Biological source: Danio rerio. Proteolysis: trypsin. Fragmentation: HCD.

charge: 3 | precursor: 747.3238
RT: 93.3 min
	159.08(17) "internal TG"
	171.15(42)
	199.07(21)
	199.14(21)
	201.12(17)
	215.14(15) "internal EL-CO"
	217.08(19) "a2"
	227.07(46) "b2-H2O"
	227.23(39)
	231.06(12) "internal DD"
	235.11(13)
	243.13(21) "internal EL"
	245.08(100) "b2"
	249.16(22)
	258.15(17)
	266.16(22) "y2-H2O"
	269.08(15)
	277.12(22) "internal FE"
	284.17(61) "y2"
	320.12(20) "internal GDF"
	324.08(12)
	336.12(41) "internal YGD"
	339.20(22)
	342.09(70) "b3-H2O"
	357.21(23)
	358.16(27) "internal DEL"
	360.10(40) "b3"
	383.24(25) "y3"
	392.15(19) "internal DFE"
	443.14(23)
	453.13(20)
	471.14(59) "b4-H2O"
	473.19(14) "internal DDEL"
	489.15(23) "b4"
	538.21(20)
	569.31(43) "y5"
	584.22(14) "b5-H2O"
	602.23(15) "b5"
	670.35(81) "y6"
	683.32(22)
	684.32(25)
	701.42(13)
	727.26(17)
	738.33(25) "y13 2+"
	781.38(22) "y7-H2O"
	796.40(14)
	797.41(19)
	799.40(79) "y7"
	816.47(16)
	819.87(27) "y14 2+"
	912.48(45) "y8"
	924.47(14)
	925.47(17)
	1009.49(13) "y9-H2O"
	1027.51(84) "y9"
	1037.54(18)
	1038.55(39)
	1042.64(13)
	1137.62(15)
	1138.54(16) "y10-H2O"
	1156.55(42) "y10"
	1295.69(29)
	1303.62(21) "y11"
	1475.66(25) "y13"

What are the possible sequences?
1. EDDELYGDFEDLETGEVHK (0.99)